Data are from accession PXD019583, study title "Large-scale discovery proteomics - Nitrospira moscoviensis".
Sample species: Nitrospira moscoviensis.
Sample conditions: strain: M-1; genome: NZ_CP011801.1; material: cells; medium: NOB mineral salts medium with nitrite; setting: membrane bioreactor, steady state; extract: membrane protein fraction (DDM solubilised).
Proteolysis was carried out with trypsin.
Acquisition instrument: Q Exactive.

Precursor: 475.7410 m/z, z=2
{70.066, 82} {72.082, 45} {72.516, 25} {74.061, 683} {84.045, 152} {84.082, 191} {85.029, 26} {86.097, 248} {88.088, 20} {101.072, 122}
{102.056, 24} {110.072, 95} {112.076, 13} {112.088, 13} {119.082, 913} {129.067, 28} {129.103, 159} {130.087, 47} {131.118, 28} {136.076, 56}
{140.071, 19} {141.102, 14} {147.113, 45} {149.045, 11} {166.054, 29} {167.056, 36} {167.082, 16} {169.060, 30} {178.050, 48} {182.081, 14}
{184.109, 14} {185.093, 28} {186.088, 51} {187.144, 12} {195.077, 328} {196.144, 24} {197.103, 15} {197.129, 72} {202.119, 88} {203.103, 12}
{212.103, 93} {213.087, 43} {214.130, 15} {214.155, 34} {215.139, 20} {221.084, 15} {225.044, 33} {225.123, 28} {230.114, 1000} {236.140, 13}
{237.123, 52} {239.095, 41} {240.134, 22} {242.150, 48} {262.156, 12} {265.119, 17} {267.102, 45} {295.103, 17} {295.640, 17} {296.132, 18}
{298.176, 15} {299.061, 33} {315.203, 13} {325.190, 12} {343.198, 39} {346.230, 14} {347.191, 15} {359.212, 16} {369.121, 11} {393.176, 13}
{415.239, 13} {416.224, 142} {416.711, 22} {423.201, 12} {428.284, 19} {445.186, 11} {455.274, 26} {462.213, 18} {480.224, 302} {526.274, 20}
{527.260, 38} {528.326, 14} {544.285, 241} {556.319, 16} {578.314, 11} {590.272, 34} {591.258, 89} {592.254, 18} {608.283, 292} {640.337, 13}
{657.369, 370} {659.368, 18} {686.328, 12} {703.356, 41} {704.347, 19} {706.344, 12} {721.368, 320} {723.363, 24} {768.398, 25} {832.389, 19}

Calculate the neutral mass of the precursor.
Applying (m/z − 1.00728) × 2 yields 949.467 Da.

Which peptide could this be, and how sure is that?
TQIQGRTM[Oxidation], very strong, 99%

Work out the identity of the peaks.
166.054 is y1; 267.102 is y2; 423.201 is y3; 480.224 is y4; 608.283 is y5; 721.368 is y6; 230.114 is b2; 343.198 is b3; 102.056 is y1-64; 203.103 is y2-64; 416.224 is y4-64; 462.213 is y4-18; 544.285 is y5-64; 590.272 is y5-18; 591.258 is y5-17; 295.640 is y5-18^2+; 296.132 is y5-17^2+; 657.369 is y6-64; 703.356 is y6-18; 704.347 is y6-17; 212.103 is b2-18; 213.087 is b2-17; 325.190 is b3-18; 768.398 is b7-17; 74.061 is a1; 202.119 is a2; 315.203 is a3; 186.088 is internal-QG; 214.130 is internal-GR; 214.155 is internal-QI-28; 242.150 is internal-QI; 455.274 is internal-IQGR; 84.045 is immonium Q-17; 86.097 is immonium L/I; 101.072 is immonium Q; 112.088 is immonium R-17

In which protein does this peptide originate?
Large ribosomal subunit protein uL6 (rplF, A0A0K2G9V7), residues 96 to 103.

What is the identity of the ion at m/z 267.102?
The ion y2 gives the peak at m/z 267.102; it corresponds to the last 2 residues (TM), charge 1+.